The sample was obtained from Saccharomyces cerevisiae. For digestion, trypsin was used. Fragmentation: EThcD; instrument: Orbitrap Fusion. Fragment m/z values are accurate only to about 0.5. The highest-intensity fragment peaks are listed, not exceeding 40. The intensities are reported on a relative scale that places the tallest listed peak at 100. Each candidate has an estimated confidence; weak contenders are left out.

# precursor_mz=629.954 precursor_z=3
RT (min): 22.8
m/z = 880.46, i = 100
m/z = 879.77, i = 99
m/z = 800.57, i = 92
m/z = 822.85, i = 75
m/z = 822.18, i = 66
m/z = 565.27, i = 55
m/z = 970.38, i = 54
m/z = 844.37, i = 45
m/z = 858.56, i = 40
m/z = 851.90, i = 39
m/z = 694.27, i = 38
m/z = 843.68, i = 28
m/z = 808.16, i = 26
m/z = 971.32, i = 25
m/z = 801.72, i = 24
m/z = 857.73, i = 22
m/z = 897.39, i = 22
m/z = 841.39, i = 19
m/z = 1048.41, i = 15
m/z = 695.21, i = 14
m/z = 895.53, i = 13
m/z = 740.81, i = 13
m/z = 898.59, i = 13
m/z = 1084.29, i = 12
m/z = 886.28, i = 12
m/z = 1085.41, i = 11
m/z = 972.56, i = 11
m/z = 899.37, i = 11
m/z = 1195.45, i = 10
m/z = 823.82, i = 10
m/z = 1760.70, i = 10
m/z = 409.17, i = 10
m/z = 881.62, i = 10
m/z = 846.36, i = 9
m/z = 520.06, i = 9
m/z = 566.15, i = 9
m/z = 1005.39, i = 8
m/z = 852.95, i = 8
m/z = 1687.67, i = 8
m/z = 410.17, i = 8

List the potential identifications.
1. NASTEERNEFERYDK: confident, 99%

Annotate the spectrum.
409.17 z3, 520.06 c5, 565.27 z4, 694.27 z5, 740.81 c12 2+, 800.57 z12 2+, 808.16 y12 2+, 822.85 c13 2+, 841.39 z6, 844.37 z13 2+, 851.90 y13 2+, 879.77 c14 2+ or z14 2+, 970.38 z7, 1048.41 c9, 1084.29 z8, 1195.45 c10